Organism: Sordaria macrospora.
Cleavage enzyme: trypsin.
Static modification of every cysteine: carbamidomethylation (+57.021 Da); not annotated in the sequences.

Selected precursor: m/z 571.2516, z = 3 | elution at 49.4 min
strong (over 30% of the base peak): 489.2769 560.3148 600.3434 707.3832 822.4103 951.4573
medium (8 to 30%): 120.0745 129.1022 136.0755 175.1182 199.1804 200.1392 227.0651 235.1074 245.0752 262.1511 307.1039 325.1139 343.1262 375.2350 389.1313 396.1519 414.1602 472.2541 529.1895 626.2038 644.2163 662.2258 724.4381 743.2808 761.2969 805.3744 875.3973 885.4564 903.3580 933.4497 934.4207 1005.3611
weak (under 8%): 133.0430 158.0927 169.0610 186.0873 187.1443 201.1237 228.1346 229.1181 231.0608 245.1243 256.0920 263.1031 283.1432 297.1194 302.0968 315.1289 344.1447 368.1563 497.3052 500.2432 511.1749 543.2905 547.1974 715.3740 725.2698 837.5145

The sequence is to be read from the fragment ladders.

A neutral mass of 1710.733 Da follows from the precursor at m/z 571.2516 with charge 3+.

y series from the C-terminal end, starting value H2O + H+ (19.018):
y1 175.1182: +156.1004 = R
y2 262.1511: +87.0329 = S
y3 375.2350: +113.0839 = L/I
y4 489.2769: +114.0419 = N
y5 560.3148: +71.0379 = A
y6 707.3832: +147.0684 = F
y7 822.4103: +115.0271 = D
y8 951.4573: +129.0470 = E
Whole peptide (MH+) minus the last y ion: 760.28 = residues left unassigned

The b-ion series, read from the N-terminus, with a start of 1.007 (one proton):
b ion 547.1974: +546.1901 = residues left unassigned
b ion 662.2258: +115.0284 = D
b ion 761.2969: +99.0711 = V
b ion 1005.3611: +244.0642 = possibly D + E

These singly charged ions give only part of the sequence: [546.1901 Da]DVEDFANLSR. I and L are not distinguished.

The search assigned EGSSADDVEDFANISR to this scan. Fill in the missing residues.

Gap 546.1901 -> EGSSAD (546.192)
Its calculated mass is 1710.733 Da, and the precursor gives 1710.733.

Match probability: 0.99
Peak identities: 158.0927 is y1-NH3, 169.0610 is b2-H2O, 175.1182 is y1, 186.0873 is internal-AN, 201.1237 is internal-IS, 227.0651 is internal-ED-H2O, 229.1181 is internal-VE, 231.0608 is internal-DD, 235.1074 is internal-DF-CO, 245.0752 is internal-ED, 245.1243 is y2-NH3, 256.0920 is b3-H2O, 262.1511 is y2, 263.1031 is internal-DF, 302.0968 is internal-ADD, 343.1262 is b4-H2O, 344.1447 is internal-DVE, 375.2350 is y3, 389.1313 is internal-SADD, 414.1602 is b5-H2O, 472.2541 is y4-NH3, 489.2769 is y4, 529.1895 is b6-H2O, 543.2905 is y5-NH3, 547.1974 is b6, 560.3148 is y5, 644.2163 is b7-H2O, 662.2258 is b7, 707.3832 is y6, 743.2808 is b8-H2O, 761.2969 is b8, 822.4103 is y7, 933.4497 is y8-H2O, 934.4207 is y8-NH3, 951.4573 is y8, 1005.3611 is b10
Looks chimeric with: NLKPTLGICDPLNTR, 3+, precursor 571.31. Ions: 228.1346 is b2, 600.3434 is y5, 715.3740 is y6, 724.4381 is b7, 837.5145 is b8, 875.3973 is y7